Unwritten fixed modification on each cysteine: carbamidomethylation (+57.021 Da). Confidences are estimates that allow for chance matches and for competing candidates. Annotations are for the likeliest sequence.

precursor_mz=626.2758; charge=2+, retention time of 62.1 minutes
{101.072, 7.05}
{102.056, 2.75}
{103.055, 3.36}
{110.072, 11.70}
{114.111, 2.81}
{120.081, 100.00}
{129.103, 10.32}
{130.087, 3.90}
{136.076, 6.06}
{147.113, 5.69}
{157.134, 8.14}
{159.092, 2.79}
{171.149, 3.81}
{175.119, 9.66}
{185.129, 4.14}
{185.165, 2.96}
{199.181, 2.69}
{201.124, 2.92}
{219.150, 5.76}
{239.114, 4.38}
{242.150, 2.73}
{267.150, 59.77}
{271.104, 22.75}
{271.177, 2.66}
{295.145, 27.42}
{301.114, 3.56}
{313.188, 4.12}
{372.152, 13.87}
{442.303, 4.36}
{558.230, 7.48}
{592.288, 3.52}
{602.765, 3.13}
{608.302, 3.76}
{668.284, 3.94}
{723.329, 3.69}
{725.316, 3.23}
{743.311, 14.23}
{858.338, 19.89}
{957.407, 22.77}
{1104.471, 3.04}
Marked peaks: imm Q at 101.072, imm H at 110.072, imm F at 120.081, imm W at 159.092, int TH at 239.114, a2 at 267.150, y2 at 271.104, b2 at 295.145, int DGQ at 301.114, y3 at 372.152, y4 at 558.230, y5-H2O at 668.284, y6 at 743.311, y7 at 858.338, y8 at 957.407, y9 at 1104.471
Possible sequences: {"FFVDGQWTHD": "99%"}
Elemental formula: C59H74N14O17
Monoisotopic mass: 1250.5356 Da
Matched intensity: 75%
Observed mass: 1250.537 Da
Stretches of unproven order: G5-Q6, H9-D10

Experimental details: Species sampled: Homo sapiens. The sample: material: kidney tissue; method: LC-MS/MS, Q Exactive HF. The peptide ions were fragmented by HCD.